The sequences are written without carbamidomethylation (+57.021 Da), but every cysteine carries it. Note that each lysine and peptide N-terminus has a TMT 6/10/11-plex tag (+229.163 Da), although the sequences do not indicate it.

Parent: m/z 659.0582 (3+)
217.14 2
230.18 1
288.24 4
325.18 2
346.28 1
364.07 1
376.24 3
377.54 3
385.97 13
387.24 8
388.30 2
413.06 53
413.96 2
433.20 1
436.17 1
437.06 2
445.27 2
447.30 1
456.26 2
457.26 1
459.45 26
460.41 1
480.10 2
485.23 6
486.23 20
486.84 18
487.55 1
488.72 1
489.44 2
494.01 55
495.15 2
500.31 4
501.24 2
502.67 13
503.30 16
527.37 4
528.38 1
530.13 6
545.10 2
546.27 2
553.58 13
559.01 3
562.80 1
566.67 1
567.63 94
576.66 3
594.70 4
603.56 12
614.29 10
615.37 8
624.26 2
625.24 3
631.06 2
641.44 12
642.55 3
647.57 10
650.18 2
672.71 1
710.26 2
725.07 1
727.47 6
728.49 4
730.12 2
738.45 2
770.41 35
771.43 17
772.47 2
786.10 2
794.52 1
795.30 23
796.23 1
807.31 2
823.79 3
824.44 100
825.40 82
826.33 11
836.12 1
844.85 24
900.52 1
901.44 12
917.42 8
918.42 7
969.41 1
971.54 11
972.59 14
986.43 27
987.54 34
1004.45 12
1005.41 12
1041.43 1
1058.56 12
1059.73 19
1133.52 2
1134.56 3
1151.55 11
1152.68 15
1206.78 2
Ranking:
  LLANEFSFPINIVLR (almost certain)
Modifications: only the fixed ones
Chemical formula: C91[13C]4H152N21[15N]O23
Calculated mass: 1974.1505 Da
Mass error: +1.1 ppm
Backbone bonds with an ion: 13 of 14
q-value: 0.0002
Species: Mus musculus
Observed mass: 1974.153 Da
Residues whose order the peaks leave open: L1-L2
Fragment ions:
288.24: y2
387.24: y3
388.30: y3 iso1
413.06: y7^2
456.26: b2
459.45: b6^2
486.23: y8^2
494.01: b7-H2O^2
500.31: y4
502.67: b7^2
527.37: b3
528.38: b3 iso1
567.63: b8-H2O^2
603.56: y10^2
614.29: y5
624.26: b4-NH3
641.44: b4
642.55: b4 iso1
727.47: y6
770.41: b5
771.43: b5 iso1
795.30: b12^2
824.44: y7
844.85: b13^2
901.44: b14^2
917.42: b6
971.54: y8
986.43: b7-H2O
1004.45: b7
1058.56: y9
1134.56: b8-NH3
1151.55: b8

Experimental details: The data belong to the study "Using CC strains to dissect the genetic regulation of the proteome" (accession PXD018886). In terms of species, the sample is from Mus musculus. Sample details: material: liver; strain: Collaborative Cross inbred strains (mixed); mixed: 10 Collaborative Cross mice of both sexes plus pooled reference channel. enzyme=trypsin. The spectra come from Orbitrap Fusion Lumos, and fragmentation was by CID. MS2 resolution: low (0.5 m/z tolerance).